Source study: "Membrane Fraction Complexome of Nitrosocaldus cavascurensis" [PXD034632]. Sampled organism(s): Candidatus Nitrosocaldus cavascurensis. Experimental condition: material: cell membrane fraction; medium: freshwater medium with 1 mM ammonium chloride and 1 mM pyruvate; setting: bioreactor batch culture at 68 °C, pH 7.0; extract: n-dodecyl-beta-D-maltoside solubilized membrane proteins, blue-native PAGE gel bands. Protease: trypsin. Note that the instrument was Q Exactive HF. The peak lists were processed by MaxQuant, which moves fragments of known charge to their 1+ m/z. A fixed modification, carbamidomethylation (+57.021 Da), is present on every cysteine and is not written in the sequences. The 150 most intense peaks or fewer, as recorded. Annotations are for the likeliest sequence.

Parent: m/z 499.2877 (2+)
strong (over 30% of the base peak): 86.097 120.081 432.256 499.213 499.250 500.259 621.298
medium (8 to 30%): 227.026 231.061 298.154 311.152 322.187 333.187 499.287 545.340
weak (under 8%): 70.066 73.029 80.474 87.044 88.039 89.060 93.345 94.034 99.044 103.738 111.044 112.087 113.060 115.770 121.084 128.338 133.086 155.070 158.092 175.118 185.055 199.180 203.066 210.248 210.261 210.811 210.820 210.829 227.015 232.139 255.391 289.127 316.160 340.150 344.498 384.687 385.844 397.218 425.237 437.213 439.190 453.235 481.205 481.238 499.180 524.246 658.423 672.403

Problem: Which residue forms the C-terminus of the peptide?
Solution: Arginine (R).

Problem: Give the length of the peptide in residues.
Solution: It contains 9 residues.

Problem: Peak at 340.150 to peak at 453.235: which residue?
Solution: Observed difference: 113.085. Matching residue: leucine or isoleucine (L/I). Residue mass: 113.084.

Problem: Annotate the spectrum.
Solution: 175.118 = y1 +R | 232.139 = y2 +G | 333.187 = y3 +T | 432.256 = y4 +V | 545.340 = y5 +I | 658.423 = y6 +L | 340.150 = b3 +(pyro)-QDI | 453.235 = b4 +L | 158.092 = y1-NH3 | 316.160 = y3-NH3 | 425.237 = a4 | 499.287 = p++ | 86.097 = imm. L/I | 88.039 = imm. D | 112.087 = imm. R-NH3

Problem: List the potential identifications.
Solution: (pyro)-QDILIVTGR, 99%

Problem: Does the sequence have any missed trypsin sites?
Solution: No missed cleavages.

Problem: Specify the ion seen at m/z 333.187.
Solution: The ion y3 accounts for m/z 333.187: the last 3 residues (TGR), charge 1+.

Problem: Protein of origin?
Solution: Ammonia monooxygenase subunit B (amoB, A0A2I7UGI0), residues 81 to 89.